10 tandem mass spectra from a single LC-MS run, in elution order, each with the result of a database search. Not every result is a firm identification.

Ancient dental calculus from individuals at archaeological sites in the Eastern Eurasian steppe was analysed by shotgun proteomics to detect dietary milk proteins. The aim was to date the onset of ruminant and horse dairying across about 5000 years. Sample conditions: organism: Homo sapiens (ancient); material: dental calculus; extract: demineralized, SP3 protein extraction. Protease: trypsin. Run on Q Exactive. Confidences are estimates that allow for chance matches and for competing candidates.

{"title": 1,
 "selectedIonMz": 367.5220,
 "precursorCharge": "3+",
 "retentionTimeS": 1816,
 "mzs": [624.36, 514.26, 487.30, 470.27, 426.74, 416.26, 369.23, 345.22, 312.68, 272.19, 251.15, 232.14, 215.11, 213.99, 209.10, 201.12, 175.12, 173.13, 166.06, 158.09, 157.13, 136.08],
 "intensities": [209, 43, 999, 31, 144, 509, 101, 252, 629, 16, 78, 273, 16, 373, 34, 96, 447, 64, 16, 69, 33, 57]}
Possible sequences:
1. M[+15.9949]TDIHAAIGR (99%)
Marked peaks:
y1-NH3 158.09
y1 175.12
internal HA 209.10
y2-NH3 215.11
y2 232.14
internal IH 251.15
y6++ 312.68
y3 345.22
y7++ 369.23
y4 416.26
y8++ 426.74
y5-NH3 470.27
y5 487.30
y6 624.36

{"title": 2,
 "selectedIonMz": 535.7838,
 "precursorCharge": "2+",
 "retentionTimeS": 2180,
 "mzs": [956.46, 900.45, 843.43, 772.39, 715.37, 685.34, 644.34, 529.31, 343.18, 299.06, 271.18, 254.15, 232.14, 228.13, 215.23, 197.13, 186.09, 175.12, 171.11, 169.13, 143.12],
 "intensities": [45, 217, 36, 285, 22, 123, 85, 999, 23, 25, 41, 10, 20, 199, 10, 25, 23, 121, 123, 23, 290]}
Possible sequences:
1. GLGAGADPSIGR (99%)
Marked peaks:
a2 143.12
b2 171.11
y1 175.12
internal GAG 186.09
b3 228.13
y2 232.14
y5 529.31
y6 644.34
y7 715.37
y8 772.39
y9 843.43
y10 900.45

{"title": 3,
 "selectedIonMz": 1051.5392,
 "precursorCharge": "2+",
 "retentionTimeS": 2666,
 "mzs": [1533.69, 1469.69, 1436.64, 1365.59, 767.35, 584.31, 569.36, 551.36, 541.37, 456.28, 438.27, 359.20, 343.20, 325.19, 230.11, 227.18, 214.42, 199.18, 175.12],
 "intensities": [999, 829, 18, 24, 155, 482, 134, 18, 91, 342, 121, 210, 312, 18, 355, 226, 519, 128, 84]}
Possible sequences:
1. ILTQLPASSGSSM[+15.9949]TQPQPSR (90%)
Marked peaks:
y1 175.12
a2 199.18
b2 227.18
internal TQ 230.11
internal LTQ-H2O 325.19
internal LTQ 343.20
y3 359.20
b4-H2O 438.27
b4 456.28
a5 541.37
b5-H2O 551.36
b5 569.36
y5 584.31
y15++ 767.35
y14 1436.64
y15-CH4SO 1469.69
y15 1533.69

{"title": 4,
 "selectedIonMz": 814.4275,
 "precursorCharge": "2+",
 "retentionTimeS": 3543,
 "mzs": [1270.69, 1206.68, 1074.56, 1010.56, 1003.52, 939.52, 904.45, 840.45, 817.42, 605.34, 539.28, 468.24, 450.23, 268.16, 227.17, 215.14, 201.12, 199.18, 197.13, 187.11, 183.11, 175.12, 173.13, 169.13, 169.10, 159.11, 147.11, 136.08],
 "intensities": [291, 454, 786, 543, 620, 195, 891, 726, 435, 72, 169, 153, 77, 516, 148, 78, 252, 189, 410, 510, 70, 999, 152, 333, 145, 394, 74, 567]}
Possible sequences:
1. SVGNPVAVSPDIGLM[+15.9949]R (99%)
Marked peaks:
a2 159.11
b2-H2O 169.10
internal PV-CO 169.13
y1 175.12
b2 187.11
internal PV 197.13
internal PVA 268.16
y5 605.34
y7 817.42
y8-CH4SO 840.45
y8 904.45
y9-CH4SO 939.52
y9 1003.52
y10-CH4SO 1010.56
y10 1074.56
y12-CH4SO 1206.68
y12 1270.69

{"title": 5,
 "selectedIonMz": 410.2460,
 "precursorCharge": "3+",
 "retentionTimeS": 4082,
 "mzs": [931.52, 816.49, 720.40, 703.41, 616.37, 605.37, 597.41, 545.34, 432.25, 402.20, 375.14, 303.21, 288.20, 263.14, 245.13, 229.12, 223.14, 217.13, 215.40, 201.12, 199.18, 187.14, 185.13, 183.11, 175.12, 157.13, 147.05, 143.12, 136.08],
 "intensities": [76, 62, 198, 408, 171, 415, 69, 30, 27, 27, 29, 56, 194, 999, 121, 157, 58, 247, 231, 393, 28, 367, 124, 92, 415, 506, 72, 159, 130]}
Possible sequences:
1. ALLDLSALEKR (99%)
Marked peaks:
a2 157.13
y1 175.12
b2 185.13
y2 303.21
y3 432.25
y4 545.34
y5 616.37
y6 703.41
y7 816.49
y8 931.52

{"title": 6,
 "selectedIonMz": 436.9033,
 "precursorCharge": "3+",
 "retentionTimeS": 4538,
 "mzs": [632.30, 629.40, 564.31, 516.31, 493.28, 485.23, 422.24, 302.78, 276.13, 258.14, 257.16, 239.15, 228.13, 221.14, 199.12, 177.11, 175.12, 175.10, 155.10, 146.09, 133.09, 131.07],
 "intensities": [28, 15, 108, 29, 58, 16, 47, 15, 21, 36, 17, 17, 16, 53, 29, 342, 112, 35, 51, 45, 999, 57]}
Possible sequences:
1. VQADAFLAAFQK (90%)
Marked peaks:
b2 228.13
y2-H2O 257.16
y2-NH3 258.14
y3 422.24
b5 485.23
y4 493.28
y5 564.31
b6 632.30

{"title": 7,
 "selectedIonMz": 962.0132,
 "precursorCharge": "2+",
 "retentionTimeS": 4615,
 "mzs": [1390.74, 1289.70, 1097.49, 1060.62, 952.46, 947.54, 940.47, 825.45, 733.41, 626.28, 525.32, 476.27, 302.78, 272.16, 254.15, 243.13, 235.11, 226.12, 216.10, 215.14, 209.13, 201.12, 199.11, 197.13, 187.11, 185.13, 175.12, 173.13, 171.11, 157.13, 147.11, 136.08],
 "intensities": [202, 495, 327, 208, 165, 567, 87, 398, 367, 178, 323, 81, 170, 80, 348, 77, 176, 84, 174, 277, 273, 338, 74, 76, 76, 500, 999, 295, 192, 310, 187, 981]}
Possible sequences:
1. ALSFNTDNITLSGLTVEK (99%)
Marked peaks:
y1 147.11
a2 157.13
b2 185.13
b3-H2O 254.15
b3 272.16
y4 476.27
y7 733.41
y9 947.54
y10 1060.62
y12 1289.70
y13 1390.74

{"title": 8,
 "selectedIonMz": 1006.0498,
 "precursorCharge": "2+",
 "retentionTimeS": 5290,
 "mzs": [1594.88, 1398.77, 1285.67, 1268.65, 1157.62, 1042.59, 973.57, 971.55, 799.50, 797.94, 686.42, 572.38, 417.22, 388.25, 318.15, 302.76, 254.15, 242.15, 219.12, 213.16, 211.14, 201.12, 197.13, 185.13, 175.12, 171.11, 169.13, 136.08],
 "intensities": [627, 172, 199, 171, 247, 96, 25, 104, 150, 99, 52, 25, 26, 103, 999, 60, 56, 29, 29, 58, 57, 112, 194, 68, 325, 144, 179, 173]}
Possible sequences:
1. GLM[+15.9949]VPVIQDAGDLNLAGLAK (99%)
Marked peaks:
internal VP-CO 169.13
b2 171.11
internal LA 185.13
internal VP 197.13
y2-NH3 201.12
internal VI 213.16
internal IQ 242.15
b3-CH4SO 254.15
b3 318.15
y4 388.25
b4 417.22
y6 572.38
y7 686.42
y16++ 797.94
y8 799.50
y10 971.55
y11 1042.59
y12 1157.62
y13-NH3 1268.65
y13 1285.67
y14 1398.77
y16 1594.88

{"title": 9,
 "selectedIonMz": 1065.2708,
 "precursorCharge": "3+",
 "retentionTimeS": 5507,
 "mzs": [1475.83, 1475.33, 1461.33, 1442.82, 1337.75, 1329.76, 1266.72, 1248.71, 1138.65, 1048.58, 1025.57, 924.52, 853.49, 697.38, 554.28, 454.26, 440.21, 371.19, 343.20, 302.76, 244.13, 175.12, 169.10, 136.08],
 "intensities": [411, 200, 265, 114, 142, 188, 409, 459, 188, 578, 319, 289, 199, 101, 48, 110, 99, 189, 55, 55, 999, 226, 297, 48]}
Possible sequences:
1. ATAAVATLASGFVAEKVVALGWRAISGRPAPR (60%)
Marked peaks:
internal PA 169.10
y1 175.12
b3 244.13
internal TAAV 343.20
y9-NH3++ 454.26
y8 853.49
y9 924.52
b22-H2O++ 1048.58
y11-H2O 1248.71
y11 1266.72
y29++ 1475.83

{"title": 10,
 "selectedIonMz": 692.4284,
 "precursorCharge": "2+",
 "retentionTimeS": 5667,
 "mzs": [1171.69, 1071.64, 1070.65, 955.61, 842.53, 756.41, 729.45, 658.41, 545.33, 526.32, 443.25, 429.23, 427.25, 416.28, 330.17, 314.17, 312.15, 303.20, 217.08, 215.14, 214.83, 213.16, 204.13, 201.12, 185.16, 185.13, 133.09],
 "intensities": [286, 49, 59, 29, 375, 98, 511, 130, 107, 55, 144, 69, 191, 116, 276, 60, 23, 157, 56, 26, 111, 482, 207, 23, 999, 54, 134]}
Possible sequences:
1. VLTDLIALELVGK (99%)
Marked peaks:
internal IA 185.13
a2 185.16
y2 204.13
b2 213.16
internal LT 215.14
internal TD 217.08
y3 303.20
internal LTD-H2O 312.15
internal ALE 314.17
internal LTD 330.17
y4 416.28
internal IALE 427.25
b4 429.23
internal LTDL 443.25
y5 545.33
y6 658.41
y7 729.45
y8 842.53
y9 955.61
y10 1070.65
y11 1171.69